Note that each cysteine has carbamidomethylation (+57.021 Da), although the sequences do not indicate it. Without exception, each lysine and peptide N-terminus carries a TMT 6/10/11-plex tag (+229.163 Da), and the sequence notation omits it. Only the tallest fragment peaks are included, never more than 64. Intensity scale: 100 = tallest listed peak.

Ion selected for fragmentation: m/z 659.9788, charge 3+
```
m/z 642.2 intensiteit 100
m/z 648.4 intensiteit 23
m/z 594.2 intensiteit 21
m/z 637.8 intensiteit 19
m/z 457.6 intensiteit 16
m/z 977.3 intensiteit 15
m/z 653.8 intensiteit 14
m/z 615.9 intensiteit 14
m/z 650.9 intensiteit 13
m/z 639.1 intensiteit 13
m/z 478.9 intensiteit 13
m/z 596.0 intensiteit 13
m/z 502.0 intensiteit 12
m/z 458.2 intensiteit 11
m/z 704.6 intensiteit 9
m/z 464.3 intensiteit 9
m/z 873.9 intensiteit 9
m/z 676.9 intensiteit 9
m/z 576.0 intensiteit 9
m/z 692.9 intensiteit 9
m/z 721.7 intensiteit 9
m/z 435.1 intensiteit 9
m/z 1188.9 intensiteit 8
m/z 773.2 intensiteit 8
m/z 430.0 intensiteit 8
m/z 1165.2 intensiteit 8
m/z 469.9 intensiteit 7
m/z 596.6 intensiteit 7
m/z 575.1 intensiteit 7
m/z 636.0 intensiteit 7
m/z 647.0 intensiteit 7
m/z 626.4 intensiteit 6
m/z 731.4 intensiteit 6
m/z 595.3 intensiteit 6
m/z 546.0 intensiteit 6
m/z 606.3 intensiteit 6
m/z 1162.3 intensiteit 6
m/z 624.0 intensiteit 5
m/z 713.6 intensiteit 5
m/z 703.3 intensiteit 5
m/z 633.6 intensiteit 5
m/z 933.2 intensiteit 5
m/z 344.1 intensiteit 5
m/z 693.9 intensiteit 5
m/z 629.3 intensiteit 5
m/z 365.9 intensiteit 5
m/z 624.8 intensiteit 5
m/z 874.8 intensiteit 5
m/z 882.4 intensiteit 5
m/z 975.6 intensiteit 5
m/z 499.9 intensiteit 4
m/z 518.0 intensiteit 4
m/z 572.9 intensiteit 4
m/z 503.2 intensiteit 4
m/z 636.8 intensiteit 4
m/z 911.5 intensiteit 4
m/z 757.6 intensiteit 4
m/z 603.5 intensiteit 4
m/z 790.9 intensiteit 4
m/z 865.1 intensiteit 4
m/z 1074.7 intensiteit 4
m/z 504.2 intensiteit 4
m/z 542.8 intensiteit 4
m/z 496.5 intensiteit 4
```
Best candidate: GSGSGQ[Deamidated]SPSSGQHGTGFGR (confidence 45%) / GSGSGQSPSSGQ[Deamidated]HGTGFGR (confidence 40%)
Organism: Homo sapiens
Ion assignments (top candidate):
* 731.4 = y7
* 546.0 = y11++
* 637.8 = y13++
* 704.6 = b6
* 975.6 = b9
* 692.9 = b13++
* 873.9 = b17++
* 594.2 = y6 or y12++
* 721.7 = b14++ or y15-H2O++

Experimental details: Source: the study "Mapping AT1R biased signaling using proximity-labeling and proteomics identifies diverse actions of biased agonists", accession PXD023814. Sample source (organism): Homo sapiens. The study maps proteins near the angiotensin II type 1 receptor (AT1R) after stimulation with six ligands of different bias (full agonist, partial agonist, G protein-biased and beta-arrestin-biased agonists) at 90 s, 10 min and 60 min, using APEX peroxidase proximity labeling in receptor-overexpressing cells. Biotinylated proteins were enriched and quantified by multiplexed TMT proteomics, with four independent experiments per time point. Conditions of this sample: material: cells (streptavidin-enriched proximity-labeled proteins); genotype: doxycycline-inducible AT1R-APEX overexpression; extract: biotin-streptavidin enrichment; method: TMT multiplexed labeling, Orbitrap. Enzyme used for proteolysis: trypsin. Fragment ions were generated by CID. Expect fragment mass errors of up to 0.5 m/z.